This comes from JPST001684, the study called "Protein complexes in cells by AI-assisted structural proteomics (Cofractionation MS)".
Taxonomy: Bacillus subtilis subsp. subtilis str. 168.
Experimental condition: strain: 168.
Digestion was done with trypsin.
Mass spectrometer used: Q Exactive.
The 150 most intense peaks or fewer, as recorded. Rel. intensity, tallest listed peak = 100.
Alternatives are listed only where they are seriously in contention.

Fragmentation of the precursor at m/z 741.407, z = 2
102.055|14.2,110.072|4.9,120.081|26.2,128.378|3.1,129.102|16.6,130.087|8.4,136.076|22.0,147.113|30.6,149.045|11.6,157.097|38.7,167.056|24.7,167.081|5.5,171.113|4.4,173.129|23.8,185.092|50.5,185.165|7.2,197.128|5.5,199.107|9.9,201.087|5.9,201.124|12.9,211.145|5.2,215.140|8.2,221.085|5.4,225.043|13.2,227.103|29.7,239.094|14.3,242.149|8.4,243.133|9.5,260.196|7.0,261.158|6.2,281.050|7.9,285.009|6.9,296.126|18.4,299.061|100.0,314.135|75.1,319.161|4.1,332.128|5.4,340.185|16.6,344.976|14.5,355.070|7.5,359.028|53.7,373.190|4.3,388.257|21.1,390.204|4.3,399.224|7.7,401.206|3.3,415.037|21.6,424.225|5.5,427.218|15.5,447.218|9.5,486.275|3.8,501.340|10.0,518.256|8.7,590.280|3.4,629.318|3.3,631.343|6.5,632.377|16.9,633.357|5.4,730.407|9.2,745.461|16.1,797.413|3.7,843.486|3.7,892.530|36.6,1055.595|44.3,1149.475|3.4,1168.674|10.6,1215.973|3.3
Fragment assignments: 147.113 [y1] | 260.196 [y2] | 388.257 [y4] | 501.340 [y5] | 632.377 [y6] | 745.461 [y7] | 892.530 [y8] | 1055.595 [y9] | 1168.674 [y10] | 185.092 [b2] | 314.135 [b3] | 427.218 [b4] | 590.280 [b5] | 129.102 [y1-H2O] | 130.087 [y1-NH3] | 167.081 [b2-H2O] | 296.126 [b3-H2O] | 157.097 [a2] | 399.224 [a4] | 171.113 [LG internal] | 199.107 [PE-CO internal] | 215.140 [EL-CO internal] | 227.103 [PE internal] | 242.149 [LGA internal] | 243.133 [EL internal] | 261.158 [FI internal] | 340.185 [PEL internal] | 373.190 [MLGA internal] | 424.225 [LYF internal] | 102.055 [immonium E] | 120.081 [immonium F] | 136.076 [immonium Y]
Peptide: SPELYFIMLGAIK (0.99)
PTMs: none | Elemental formula: C71H112N14O18S | Calculated mass: 1480.8000 Da | Matched intensity: 58% | Bonds covered: 10 of 12 | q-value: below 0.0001 | Precursor neutral mass: 1480.799 Da | Stretches of unproven order: S1-P2, G10-A11